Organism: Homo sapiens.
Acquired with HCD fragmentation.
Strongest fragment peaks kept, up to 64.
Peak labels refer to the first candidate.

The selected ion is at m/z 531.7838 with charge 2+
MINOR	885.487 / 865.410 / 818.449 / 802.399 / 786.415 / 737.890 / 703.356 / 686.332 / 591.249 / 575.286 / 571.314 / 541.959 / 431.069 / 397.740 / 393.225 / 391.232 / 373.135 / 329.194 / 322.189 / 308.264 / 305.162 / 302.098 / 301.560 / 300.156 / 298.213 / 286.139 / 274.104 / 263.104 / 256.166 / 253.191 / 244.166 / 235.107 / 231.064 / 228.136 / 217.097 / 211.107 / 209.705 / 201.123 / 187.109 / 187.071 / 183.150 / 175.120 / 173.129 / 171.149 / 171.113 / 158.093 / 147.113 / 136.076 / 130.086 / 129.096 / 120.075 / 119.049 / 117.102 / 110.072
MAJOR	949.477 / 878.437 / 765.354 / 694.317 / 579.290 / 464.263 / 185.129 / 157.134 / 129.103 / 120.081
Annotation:
175.120,y(1) +R
322.189,y(2) +F
393.225,y(3) +A
464.263,y(4) +A
579.290,y(5) +D
694.317,y(6) +D
765.354,y(7) +A
878.437,y(8) +L
949.477,y(9) +A
185.129,b(2) +LA
298.213,b(3) +L
158.093,y(1)-NH3
305.162,y(2)-NH3
157.134,a(2)
187.071,internal-AD
231.064,internal-DD
256.166,internal-ALA
300.156,internal-LAD
302.098,internal-ADD
373.135,internal-ADDA
120.081,immonium F
Match: LALADDAAFR
ID confidence: 99%
Modified residues: none
Formula: C47H75N13O15
Precursor mass error: +2.3 ppm
Explained intensity: 79%
Observed mass: 1061.553 Da
Order not shown by the fragments: none